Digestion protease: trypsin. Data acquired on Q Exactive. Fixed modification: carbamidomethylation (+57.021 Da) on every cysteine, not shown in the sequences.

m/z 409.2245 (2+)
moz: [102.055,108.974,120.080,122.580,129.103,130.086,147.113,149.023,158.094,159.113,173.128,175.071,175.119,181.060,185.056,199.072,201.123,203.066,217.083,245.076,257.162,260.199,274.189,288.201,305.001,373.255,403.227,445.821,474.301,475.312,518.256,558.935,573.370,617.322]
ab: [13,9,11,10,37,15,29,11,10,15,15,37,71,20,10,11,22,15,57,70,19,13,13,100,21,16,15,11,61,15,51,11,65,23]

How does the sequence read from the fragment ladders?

Precursor: m/z 409.2245; charge: 2+; neutral mass: 816.434 Da.

Start at 19.018 (water plus a proton) and follow the y series from the C-terminus:
y1 175.119: +156.101 = R
y2 274.189: +99.070 = V
y3 373.255: +99.066 = V
y4 474.301: +101.046 = T
y5 573.370: +99.069 = V
How far from the last y ion to MH+? 244.07 = a mass that would fit D + E, or M(+15.99) + P

Sequence with mass gaps: [gap 244.07]VTVVR.

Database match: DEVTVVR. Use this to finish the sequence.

- DE: calculated 244.070, observed 244.07
Its calculated mass is 816.434 Da, and the precursor gives 816.434.

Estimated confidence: 0.99
Interpreted peaks:
102.055 imm(E)
158.094 y1-NH3
173.128 int. VT-CO
175.119 y1
201.123 int. VT
217.083 a2
245.076 b2
257.162 y2-NH3
274.189 y2
373.255 y3
474.301 y4
573.370 y5